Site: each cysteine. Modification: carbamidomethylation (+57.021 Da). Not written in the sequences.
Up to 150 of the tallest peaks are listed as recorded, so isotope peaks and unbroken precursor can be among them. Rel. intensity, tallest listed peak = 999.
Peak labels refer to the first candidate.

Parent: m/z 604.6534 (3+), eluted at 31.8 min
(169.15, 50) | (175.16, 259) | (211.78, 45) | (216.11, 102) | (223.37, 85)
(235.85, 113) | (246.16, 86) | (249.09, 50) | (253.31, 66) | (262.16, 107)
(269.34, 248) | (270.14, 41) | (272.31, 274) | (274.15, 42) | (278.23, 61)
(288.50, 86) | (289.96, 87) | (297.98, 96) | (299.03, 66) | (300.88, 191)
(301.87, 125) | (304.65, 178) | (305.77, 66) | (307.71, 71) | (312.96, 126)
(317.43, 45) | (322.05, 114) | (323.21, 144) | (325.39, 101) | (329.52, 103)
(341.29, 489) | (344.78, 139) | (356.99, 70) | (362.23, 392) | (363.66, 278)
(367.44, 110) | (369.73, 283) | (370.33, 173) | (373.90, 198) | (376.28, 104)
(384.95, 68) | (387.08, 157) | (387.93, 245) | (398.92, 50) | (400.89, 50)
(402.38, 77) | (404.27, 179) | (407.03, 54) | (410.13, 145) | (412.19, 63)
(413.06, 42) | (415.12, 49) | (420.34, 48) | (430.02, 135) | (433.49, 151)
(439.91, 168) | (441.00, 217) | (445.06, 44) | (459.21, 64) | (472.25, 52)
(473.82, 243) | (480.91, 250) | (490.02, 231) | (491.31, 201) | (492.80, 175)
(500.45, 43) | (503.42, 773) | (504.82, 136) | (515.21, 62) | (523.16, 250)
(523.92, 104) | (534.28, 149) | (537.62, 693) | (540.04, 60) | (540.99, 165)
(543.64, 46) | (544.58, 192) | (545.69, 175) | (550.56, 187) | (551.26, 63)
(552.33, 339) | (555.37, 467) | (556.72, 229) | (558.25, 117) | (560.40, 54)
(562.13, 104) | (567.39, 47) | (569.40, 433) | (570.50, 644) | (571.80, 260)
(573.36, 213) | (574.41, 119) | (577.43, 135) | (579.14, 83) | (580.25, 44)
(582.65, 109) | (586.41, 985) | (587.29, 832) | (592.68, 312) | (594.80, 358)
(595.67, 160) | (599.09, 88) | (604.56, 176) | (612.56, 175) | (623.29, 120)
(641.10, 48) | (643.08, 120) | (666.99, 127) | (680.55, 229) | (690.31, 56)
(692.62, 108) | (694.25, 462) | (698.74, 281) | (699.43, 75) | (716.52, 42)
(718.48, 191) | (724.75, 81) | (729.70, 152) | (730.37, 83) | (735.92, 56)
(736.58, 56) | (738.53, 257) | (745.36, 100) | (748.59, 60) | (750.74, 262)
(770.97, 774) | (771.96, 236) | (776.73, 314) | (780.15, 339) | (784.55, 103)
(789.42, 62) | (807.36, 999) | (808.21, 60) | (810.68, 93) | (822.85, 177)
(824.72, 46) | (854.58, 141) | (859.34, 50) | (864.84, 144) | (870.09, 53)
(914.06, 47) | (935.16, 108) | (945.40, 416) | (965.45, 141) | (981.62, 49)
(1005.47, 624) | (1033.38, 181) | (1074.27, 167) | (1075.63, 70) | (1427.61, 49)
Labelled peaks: 175.16 = y1, 272.31 = y2, 738.53 = y6, 1005.47 = y9, 503.42 = y9^2+, 694.25 = b6, 807.36 = b7, 404.27 = b7^2+, 537.62 = b10^2+, 586.41 = b11^2+, 1427.61 = b13, 770.97 = b14^2+, 789.42 = b7-18, 808.21 = b7 isotope
Best hit: RGDSDYIPGLPQQIPR (high)
Molecular formula: C79H126N24O25; Calculated monoisotopic mass: 1810.9326 Da; Precursor mass error: +3.2 ppm; Intensity explained: 24%; Bond coverage: 7 of 15; Protein match: Peptidoglycan glycosyltransferase (Amuc_0514, B2UNY2); Taxon: Akkermansia muciniphila; Stretches of unproven order: R1-Y6, P8-L10

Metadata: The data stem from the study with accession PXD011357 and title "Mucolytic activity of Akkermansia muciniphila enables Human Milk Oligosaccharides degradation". Taxon: Akkermansia muciniphila ATCC BAA-835. Conditions of this sample: strain: Muc T (ATCC BAA-835); material: cells; genotype: wild type; medium: basal medium with 0.5% purified mucin; time: 15 h. Proteins were digested with trypsin. Acquired on LTQ Orbitrap with CID. Low-resolution MS/MS; allow 0.5 m/z on fragment masses.